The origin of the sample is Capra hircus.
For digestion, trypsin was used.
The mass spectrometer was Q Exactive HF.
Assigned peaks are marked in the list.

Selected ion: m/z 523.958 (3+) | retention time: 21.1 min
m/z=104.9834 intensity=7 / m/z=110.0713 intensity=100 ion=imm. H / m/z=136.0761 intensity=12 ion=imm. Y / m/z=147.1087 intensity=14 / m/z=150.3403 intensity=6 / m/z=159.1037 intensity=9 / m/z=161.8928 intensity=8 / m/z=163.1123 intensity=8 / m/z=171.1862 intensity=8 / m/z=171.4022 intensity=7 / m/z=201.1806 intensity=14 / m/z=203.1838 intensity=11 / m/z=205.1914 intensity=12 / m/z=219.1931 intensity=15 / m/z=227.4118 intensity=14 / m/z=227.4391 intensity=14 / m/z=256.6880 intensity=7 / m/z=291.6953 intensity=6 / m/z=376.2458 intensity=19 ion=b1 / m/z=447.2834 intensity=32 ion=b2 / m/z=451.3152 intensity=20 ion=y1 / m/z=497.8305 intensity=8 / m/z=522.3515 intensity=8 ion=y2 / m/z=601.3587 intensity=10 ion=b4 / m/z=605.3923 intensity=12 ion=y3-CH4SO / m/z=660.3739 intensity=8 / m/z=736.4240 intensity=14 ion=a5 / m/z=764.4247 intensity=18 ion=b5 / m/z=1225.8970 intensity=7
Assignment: (+304.21)-AAPGYHM(+15.99)AK(+304.21) - 99%
Mods: an iTRAQ 8-plex tag on the N-terminus, oxidation on M7 and an iTRAQ 8-plex tag on K9 | Explained intensity: 57% | Residues the ladder does not order: P3-G4, H6-M7